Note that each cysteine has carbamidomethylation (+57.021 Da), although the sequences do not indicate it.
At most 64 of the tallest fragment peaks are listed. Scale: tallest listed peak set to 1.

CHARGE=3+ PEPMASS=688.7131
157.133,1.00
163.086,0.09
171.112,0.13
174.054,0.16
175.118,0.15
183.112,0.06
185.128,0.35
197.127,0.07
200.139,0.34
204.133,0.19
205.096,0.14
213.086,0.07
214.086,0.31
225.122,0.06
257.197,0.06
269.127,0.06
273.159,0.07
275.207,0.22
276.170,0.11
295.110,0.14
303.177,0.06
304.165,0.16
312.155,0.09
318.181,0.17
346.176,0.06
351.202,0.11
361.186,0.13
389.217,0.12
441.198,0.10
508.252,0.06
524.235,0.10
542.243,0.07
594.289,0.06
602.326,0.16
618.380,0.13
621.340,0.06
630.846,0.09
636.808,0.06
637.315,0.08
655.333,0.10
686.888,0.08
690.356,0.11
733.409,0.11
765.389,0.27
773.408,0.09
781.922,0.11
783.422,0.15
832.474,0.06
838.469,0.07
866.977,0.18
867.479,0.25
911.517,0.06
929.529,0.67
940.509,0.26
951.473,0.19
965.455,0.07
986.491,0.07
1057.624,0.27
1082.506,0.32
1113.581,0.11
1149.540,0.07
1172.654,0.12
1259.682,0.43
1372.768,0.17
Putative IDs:
#1 ALFGIW(+3.99)LSDKPVDETLKK | 90%
PTMs: oxidation to kynurenine on W6; Formula: C96H154N22O28; Precursor mass error: -6.2 ppm; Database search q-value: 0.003; Source protein: Chalcone isomerase domain-containing protein (Fjoh_0456, A5FMS3); Organism: Flavobacterium johnsoniae; Residues the ladder does not order: A1-L2, E14-L16
Peak annotations: 275.207 y2; 618.380 y5; 733.409 y6; 832.474 y7; 929.529 y8; 1057.624 y9; 1172.654 y10; 1259.682 y11; 1372.768 y12; 686.888 y12++; 781.922 y13++; 838.469 y14++; 866.977 y15++; 940.509 y16++; 185.128 b2; 389.217 b4; 257.197 y2-H2O; 911.517 y8-H2O; 621.340 y11-H2O++; 773.408 y13-NH3++; 157.133 a2; 171.112 internal-GI; 197.127 internal-PV; 205.096 internal-FG; 276.170 internal-IW(+3.99)-CO; 304.165 internal-IW(+3.99); 312.155 internal-PVD; 318.181 internal-LFG; 361.186 internal-GIW(+3.99); 441.198 internal-PVDE; 508.252 internal-FGIW(+3.99); 542.243 internal-PVDET; 655.333 internal-PVDETL; 867.479 y15++ M+1

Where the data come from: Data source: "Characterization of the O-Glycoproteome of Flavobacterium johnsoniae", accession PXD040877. Species of origin: Flavobacterium johnsoniae UW101. Sample conditions: strain: UW101; material: soluble fraction; extract: SDS-PAGE gel bands, trypsin digest. The protein sample was treated with trypsin for digestion. For these measurements the instrument was Orbitrap Fusion Lumos.